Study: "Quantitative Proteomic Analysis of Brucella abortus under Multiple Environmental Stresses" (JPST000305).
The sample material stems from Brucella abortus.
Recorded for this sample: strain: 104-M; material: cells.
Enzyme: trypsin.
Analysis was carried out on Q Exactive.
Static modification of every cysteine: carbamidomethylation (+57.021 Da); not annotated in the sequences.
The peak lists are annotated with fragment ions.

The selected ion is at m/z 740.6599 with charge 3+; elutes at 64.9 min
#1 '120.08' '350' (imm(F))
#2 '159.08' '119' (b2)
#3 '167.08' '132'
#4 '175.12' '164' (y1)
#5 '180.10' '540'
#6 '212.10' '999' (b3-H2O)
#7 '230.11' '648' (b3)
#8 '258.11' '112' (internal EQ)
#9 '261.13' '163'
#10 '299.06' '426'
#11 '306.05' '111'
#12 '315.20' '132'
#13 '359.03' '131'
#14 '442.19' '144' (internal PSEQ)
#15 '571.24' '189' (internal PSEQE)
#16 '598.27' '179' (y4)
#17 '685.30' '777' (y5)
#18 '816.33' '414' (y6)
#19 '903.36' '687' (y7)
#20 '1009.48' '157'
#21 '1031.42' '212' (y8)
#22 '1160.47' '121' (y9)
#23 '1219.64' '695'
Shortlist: {"ASALPSEQEFEQSMSYMER": 0.99}
Modified residues: none; Formula: C93H142N24O35S2; Theoretical neutral mass: 2218.9511 Da; Precursor error: +3.1 ppm; Cleavages seen: 9 of 18; From protein: Uncharacterized protein (BruAb1_0339, Q57F45); Species: Brucella abortus; Measured neutral mass: 2218.958 Da; Order not fixed by the main ion series: A1-S2, L4-F10, Y16-E18